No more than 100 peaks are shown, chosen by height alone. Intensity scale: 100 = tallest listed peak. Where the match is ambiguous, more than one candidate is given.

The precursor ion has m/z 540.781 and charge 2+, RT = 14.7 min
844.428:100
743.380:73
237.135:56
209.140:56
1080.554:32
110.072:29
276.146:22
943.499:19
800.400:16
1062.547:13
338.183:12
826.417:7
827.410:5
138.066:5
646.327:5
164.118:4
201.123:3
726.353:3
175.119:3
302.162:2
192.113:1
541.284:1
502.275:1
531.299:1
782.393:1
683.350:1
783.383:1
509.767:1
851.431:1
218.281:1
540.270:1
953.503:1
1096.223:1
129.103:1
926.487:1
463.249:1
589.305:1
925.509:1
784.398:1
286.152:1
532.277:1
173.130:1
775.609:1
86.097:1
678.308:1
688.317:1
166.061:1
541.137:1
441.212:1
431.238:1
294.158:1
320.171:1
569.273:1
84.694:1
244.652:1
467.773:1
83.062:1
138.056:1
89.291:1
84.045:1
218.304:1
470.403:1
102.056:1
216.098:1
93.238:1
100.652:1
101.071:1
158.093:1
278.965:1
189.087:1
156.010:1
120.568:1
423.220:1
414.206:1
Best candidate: HVTPGSAQQR
Chance of being right: 0.99
Elemental formula: C44H73N17O15 | Matched intensity: 82% | Cleavages seen: 8 of 9 | Protein: Bcl-2-like protein 2 (BCL2L2, Q92843) | Precursor neutral mass: 1079.547 Da | Order taken from the database: none
Assigned peaks:
84.045	imm Q-NH3
101.071	imm Q
110.072	imm H
158.093	y1-NH3
173.130	int(VT-CO)
175.119	y1
201.123	int(VT)
209.140	a2
216.098	int(GSA)
237.135	b2
286.152	y2-NH3
320.171	b3-H2O
338.183	b3
414.206	y3-NH3
431.238	y3
441.212	int(PGSAQ)
463.249	y9-H2O++
502.275	y4
589.305	y5
646.327	y6
726.353	y7-NH3
743.380	y7
826.417	y8-H2O
844.428	y8
943.499	y9
1080.554	p

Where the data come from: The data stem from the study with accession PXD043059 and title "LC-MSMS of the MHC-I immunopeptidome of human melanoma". Taxon: Homo sapiens. Conditions of this sample: extract: MHC class I immunoprecipitated peptides. Enzyme field: none; sample not digested. Measured on orbitrap.